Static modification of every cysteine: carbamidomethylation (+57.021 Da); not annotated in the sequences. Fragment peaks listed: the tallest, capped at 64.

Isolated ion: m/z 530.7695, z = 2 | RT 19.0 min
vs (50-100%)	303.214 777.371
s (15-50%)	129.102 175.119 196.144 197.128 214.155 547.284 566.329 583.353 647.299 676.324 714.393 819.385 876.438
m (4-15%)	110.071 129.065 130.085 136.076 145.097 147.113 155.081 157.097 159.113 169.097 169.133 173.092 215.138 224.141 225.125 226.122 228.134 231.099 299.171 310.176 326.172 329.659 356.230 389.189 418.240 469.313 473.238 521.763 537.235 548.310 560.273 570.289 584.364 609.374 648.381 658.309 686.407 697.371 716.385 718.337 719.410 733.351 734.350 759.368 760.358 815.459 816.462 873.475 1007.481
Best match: QITASSYYK
How sure: high, 99%
Theoretical neutral mass: 1059.5237 Da | Precursor error: +0.7 ppm | Share of listed intensity explained: 24% | Bond coverage: 7 of 8 | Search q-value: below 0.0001 | From protein: Lactadherin (MFGE8, Q95114) | Location: 285-293
Marked peaks: 129.102 y1-H2O; 130.085 y1-NH3; 136.076 immonium Y; 147.113 y1; 214.155 a2; 224.141 b2-H2O; 225.125 b2-NH3; 310.176 y2; 326.172 b3-NH3; 473.238 y3; 521.763 prec-H2O^2; 560.273 y4; 570.289 b6-H2O; 647.299 y5; 718.337 y6; 733.351 b7-H2O; 819.385 y7
Probably mixed in: KGVAINMVTEEDKR, charge 3, m/z 530.62; its peaks: 175.119 y1; 303.214 y2; 356.230 b4; 418.240 y3; 469.313 b5; 547.284 y4; 583.353 b6; 676.324 y5; 714.393 b7; 777.371 y6; 876.438 y7; 1007.481 y8

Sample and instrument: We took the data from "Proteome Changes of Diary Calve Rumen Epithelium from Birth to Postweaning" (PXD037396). Species: Bos taurus. Sample details: strain: Holstein; material: rumen epithelium. Proteins were digested with trypsin. The fragmentation method was HCD, and the measurements were made on Q Exactive HF.